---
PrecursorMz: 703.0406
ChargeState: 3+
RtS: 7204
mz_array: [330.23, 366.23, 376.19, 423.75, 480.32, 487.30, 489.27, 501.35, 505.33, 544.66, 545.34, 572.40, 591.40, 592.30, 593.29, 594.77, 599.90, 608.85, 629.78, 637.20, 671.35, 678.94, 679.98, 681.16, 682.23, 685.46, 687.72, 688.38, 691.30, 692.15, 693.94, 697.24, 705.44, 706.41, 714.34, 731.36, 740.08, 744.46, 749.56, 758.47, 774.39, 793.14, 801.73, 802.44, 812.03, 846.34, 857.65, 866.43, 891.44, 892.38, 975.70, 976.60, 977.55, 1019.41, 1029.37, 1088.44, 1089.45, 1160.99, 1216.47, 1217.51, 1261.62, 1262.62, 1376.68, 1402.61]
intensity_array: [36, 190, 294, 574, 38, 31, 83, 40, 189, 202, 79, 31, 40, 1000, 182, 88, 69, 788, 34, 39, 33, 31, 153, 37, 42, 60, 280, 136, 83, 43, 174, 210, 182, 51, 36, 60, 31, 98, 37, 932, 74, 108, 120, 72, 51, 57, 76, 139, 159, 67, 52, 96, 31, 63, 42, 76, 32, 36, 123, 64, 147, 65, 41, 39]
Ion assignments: y1+ (376.19), y2+ (505.33), y3+ (592.30), y4+ (705.44), y5+ (891.44), y6+ (1019.41), y8+ (1261.62), y9+ (1376.68), b4+ (731.36), b4++ (366.23), b5+ (846.34), b5++ (423.75), b6++ (480.32), b7+ (1088.44), b7++ (544.66), b8+ (1216.47), b8++ (608.85), b9+ (1402.61), b10++ (758.47), b11++ (801.73), b12++ (866.43), y4-NH3+ (688.38), y6-H2O++ (501.35), y9-H2O++ (679.98), b4-NH3+ (714.34), b11-H2O++ or b11-NH3++ (793.14), parent-H2O+++ (697.24), y3+ iso1 (593.29), y4+ iso1 (706.41), y5+ iso1 (892.38), b7+ iso1 (1089.45), b8+ iso1 (1217.51), y8+ iso1 (1262.62)
Peptide matches:
  [TMT6plex]-RETDDLEQWISEK[TMT6plex], confident
Mods: a TMT 6/10/11-plex tag on the N-terminus and a TMT 6/10/11-plex tag on K13
Mass error: +0.0 ppm
Cleavages seen: 9 of 12
Species: Homo sapiens
Residues the ladder does not order: R1-D4

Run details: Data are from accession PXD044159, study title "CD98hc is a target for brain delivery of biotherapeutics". Organism: Homo sapiens. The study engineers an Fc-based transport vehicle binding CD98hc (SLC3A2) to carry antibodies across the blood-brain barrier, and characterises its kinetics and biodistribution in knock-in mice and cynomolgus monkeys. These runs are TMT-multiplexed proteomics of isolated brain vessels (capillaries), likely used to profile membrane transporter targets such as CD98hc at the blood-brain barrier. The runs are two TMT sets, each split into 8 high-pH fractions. The peptides result from digestion with trypsin. MS instrument: Orbitrap Fusion | fragmentation: CID. Low-resolution MS/MS; allow 0.5 m/z on fragment masses.